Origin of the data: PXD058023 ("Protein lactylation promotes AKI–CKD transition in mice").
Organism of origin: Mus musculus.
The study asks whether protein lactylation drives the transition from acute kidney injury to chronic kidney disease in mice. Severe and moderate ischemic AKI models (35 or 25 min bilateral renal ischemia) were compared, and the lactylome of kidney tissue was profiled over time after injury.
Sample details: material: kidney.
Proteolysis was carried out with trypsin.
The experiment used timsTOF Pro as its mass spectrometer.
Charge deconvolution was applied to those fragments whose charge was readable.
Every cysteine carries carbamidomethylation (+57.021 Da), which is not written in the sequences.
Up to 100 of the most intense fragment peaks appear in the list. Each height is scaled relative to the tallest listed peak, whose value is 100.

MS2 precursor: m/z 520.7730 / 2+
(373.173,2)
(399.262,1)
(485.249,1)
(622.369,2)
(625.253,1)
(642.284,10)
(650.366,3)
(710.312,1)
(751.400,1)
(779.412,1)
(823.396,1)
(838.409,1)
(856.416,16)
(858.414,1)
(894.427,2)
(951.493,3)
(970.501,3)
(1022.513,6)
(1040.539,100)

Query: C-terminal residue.
Lysine (K).

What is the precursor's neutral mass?
1039.531 Da = 2 × (m/z − 1.00728).

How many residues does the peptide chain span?
Residue count: 8.

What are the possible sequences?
{"ALK[hydroxyisobutyryl]NHEDK": "highly likely"}

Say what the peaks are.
{"373.173": "y3-H2O", "399.262": "b3", "485.249": "y7++", "622.369": "a5", "625.253": "y5-NH3", "642.284": "y5", "650.366": "b5", "779.412": "b6", "838.409": "y6-H2O", "856.416": "y6", "894.427": "b7", "951.493": "y7-H2O", "1040.539": "precursor"}

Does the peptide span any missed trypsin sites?
No site was missed.

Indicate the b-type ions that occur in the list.
b3, b5, b6 and b7.

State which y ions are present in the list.
y5, y6 and y7.